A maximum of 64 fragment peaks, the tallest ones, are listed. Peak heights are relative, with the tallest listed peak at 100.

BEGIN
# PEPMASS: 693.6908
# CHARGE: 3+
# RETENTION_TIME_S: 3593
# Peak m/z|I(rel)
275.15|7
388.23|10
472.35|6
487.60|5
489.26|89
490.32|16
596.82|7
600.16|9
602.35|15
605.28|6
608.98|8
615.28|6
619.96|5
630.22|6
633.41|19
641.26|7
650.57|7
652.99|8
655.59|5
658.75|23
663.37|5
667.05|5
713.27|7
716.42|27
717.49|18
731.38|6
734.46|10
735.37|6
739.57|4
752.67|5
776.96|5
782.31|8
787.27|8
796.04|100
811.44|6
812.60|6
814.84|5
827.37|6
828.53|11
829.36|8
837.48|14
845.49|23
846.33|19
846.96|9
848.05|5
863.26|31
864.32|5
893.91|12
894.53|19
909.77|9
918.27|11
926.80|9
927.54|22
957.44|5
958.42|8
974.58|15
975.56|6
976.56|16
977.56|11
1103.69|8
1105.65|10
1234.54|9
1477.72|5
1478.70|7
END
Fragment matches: y2 275.15, y3 388.23, y4 489.26, y5 602.35, y6 716.42, y7 845.49, y8 974.58, y9 1103.69, y15^2+ 926.80, b5 633.41, b6 734.46, b8 976.56, b9 1105.65, b10 1234.54, b12 1477.72, b12^2+ 739.57, b13^2+ 796.04, y4-NH3 472.35, y7-NH3 828.53, b5-H2O 615.28, b14-H2O^2+ 837.48, b15-H2O^2+ 893.91, y10^2+ or b10-H2O^2+ 608.98, y14^2+ or b7 863.26, y4 iso1 490.32, b6 iso1 735.37, y8 iso1 975.56, b8 iso1 977.56
Likeliest peptide: LLQDYTELEEENITLQK
P(correct): 99%
Theoretical neutral mass: 2078.0419 Da
Precursor error: +4.2 ppm
Observed mass: 2078.051 Da

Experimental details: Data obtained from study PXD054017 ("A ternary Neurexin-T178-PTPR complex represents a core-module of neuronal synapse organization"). Organisms in this study: Mus musculus and Rattus norvegicus. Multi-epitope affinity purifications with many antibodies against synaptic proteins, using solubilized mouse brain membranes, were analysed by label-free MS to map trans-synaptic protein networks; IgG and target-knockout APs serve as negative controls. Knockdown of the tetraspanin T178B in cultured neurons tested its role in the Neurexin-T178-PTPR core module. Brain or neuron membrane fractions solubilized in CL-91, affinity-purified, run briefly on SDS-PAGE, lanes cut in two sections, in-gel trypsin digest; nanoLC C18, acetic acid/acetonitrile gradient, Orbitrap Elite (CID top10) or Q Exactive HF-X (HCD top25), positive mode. Peptides were produced with trypsin as the protease. Fragmentation: CID. Fragment tolerance: 0.5 m/z.